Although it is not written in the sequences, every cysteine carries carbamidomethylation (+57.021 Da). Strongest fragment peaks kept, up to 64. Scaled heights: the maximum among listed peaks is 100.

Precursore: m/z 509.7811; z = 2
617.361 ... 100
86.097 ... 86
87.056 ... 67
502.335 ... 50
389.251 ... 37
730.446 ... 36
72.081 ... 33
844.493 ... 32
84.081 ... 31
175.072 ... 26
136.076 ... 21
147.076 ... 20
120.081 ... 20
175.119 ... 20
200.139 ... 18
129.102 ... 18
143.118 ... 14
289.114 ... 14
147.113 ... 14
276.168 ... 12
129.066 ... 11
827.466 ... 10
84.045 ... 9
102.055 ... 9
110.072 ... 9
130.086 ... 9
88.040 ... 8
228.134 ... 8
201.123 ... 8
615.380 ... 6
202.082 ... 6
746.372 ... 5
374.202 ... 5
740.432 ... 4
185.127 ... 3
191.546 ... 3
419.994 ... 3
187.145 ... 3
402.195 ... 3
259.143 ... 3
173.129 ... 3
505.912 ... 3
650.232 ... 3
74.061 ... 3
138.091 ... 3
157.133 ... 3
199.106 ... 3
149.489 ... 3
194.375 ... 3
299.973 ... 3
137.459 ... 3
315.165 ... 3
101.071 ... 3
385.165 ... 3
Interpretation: SSNLDILTR, confident
Mods: none | Theoretical neutral mass: 1017.5455 Da | Bonds covered: 7 of 8 | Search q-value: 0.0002 | Neutral mass: 1017.548 Da | Residues whose order the peaks leave open: none
Fragment annotation: y1 +R at 175.119; y2 +T at 276.168; y3 +L at 389.251; y4 +I at 502.335; y5 +D at 617.361; y6 +L at 730.446; y7 +N at 844.493; b2 +SS at 175.072; b3 +N at 289.114; b4 +L at 402.195; y2-NH3 at 259.143; y7-NH3 at 827.466; a2 at 147.076; a4 at 374.202; int(NL-CO) at 200.139; int(SN) at 202.082; int(NL) at 228.134; int(SNL) at 315.165; T immonium at 74.061; L/I immonium at 86.097; N immonium at 87.056; D immonium at 88.040

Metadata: Source species: Flavobacterium johnsoniae. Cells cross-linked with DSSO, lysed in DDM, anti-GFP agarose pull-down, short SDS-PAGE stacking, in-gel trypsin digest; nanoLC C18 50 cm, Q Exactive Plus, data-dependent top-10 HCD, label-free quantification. Digestion: trypsin. Analysis was carried out on Q Exactive Plus. Fragments with a clear isotope pattern were recalculated as singly charged ions.